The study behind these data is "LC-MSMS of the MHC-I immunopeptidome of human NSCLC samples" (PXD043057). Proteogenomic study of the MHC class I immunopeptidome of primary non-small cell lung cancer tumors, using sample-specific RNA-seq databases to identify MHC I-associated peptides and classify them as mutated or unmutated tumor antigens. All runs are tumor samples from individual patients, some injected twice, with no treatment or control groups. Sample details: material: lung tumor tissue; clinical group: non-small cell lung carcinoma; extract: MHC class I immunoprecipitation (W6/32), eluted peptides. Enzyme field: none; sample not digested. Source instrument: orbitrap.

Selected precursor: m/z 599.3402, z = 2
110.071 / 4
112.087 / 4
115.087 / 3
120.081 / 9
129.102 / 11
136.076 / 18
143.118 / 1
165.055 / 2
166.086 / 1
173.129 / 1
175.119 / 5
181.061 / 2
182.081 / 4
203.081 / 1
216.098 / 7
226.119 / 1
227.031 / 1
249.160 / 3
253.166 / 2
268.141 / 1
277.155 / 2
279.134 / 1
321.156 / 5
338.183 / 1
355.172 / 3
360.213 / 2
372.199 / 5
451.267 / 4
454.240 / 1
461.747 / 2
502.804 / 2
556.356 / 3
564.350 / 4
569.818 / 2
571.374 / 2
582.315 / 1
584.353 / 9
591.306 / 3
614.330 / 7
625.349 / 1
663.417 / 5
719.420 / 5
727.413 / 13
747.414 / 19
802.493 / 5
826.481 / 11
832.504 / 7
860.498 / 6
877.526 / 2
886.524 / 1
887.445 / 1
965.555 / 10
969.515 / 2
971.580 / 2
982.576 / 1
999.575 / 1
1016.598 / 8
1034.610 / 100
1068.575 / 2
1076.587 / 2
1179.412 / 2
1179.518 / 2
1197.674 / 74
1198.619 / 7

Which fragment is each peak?
immonium R-NH3 (112.09), immonium Y (136.08), y1+ (182.08), b2+ (216.10), y2-NH3+ (321.16), y2+ (338.18), b3-NH3+ (355.17), b3+ (372.20), y3+ (451.27), b4-NH3+ (454.24), a5+ (556.36), b5+ (584.35), y4+ (614.33), a6+ (719.42), y5+ (727.41), b6+ (747.41), y6+ (826.48), a7+ (832.50), b7+ (860.50), y7-NH3+ (965.56), y7+ (982.58), b8-NH3+ (999.58), b8+ (1016.60), parent+ (1197.67)

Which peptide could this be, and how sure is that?
SQRVLYIRY (confidence 99%)

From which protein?
Trafficking protein particle complex subunit 9 (TRAPPC9, Q96Q05), residues 49 to 57.